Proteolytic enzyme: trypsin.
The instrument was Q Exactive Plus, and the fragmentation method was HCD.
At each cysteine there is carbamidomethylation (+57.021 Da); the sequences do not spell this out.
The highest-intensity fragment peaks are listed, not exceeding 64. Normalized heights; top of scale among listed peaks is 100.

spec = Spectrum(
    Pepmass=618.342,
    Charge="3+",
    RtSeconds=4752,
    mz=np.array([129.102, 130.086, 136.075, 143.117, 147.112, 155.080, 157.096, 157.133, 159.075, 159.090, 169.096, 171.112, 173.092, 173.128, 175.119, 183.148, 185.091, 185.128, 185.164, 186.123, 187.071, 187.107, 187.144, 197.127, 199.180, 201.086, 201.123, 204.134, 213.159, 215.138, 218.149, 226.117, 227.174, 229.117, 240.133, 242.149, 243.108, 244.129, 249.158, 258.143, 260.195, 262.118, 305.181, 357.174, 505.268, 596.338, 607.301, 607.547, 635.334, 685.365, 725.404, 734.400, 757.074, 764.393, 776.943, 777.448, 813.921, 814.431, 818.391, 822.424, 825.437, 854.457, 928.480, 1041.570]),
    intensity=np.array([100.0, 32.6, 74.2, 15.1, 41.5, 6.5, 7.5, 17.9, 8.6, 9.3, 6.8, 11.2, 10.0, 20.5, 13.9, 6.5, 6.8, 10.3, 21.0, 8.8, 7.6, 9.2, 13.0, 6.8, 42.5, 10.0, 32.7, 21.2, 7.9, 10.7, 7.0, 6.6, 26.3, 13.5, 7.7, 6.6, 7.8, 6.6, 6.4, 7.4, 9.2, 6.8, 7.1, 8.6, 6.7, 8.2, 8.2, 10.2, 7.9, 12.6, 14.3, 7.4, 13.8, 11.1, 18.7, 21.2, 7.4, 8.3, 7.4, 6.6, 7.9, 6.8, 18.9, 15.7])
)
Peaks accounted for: 147.112 y1; 204.134 y2; 305.181 y3; 635.334 y6; 734.400 y7; 928.480 y9; 1041.570 y10; 764.393 y15++; 813.921 y16++; 227.174 b2; 825.437 b16++; 129.102 y1-H2O; 130.086 y1-NH3; 186.123 y2-H2O; 187.107 y2-NH3; 199.180 a2
Top hit: LLVGNDTVLGHVQTTTGK
Conf.: high
Mods: none; Chemical formula: C80H137N23O27; Intensity explained: 39%; Cleavages seen: 9 of 17; Observed mass: 1852.004 Da; Residues the ladder does not order: G4-V8, G10-H11, Q13-T15